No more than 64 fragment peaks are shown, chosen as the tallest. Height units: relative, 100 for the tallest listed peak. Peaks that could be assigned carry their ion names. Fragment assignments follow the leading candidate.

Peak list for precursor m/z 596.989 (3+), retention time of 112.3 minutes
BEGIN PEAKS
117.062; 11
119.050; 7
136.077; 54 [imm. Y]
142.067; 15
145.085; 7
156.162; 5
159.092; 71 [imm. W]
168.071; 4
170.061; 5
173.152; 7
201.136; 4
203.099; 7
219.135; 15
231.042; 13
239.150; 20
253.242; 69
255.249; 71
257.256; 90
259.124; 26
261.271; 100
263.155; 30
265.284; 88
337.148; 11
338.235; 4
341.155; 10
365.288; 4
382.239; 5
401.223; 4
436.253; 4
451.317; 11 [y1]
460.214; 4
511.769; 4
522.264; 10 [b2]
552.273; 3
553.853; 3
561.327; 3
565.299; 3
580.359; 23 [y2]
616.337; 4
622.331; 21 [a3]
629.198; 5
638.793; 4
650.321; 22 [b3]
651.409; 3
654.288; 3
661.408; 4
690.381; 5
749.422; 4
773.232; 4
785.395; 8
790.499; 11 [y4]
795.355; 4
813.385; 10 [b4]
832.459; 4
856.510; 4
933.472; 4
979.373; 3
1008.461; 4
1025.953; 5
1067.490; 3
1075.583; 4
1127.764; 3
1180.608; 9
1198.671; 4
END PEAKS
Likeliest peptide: (+304.21)-C(+57.02)GQYWPLEK(+304.21)
Probability: 0.98
Chemical formula: C70[13C]14H127N15[15N]4O21S
Explained intensity: 24%
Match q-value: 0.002
Neutral mass: 1787.945 Da
Residues the ladder does not order: C1-G2, P6-L7

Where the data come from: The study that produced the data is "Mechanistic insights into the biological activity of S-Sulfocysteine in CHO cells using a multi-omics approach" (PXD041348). This one is from Cricetulus griseus. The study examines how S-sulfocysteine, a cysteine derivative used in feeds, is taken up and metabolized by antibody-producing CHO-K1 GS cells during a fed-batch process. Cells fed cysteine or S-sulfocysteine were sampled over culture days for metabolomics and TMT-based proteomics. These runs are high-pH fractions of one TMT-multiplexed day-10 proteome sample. Recorded for this sample: run type: fraction series; strain: CHO-K1 GS; material: cells; extract: tryptic peptides, high pH reversed-phase fraction; fraction: fraction 3. Protease: trypsin. The instrument in this experiment was timsTOF Pro.